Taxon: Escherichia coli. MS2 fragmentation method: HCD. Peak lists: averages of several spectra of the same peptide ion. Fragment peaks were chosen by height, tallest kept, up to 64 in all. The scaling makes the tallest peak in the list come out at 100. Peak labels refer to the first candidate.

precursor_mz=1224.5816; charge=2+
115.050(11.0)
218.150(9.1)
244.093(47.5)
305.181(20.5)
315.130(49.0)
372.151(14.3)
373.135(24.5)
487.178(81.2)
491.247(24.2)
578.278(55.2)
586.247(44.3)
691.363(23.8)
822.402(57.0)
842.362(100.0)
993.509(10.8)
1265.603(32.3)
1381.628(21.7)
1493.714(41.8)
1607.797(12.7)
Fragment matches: y2 at 218.150, y3 at 305.181, y5 at 491.247, y6 at 578.278, y7 at 691.363, y8 at 822.402, y13 at 1265.603, y15 at 1493.714, b1 at 115.050, b2 at 244.093, b3 at 315.130, b4 at 372.151, b5 at 487.178, b6 at 586.247, b9 at 842.362, EAGD internal at 373.135
Proposed peptide: (+43.01)-AEAGDVANAILDGTDAVMLSGESAK
Match confidence: secure
Also possible: -
Chemical formula: C100H166N28O41S
Monoisotopic mass: 2447.1486 Da
Cleavages seen: 15 of 24
Protein: Pyruvate kinase I (pykF, P0AD61)
Position in protein: 293-317
Taxon: Escherichia coli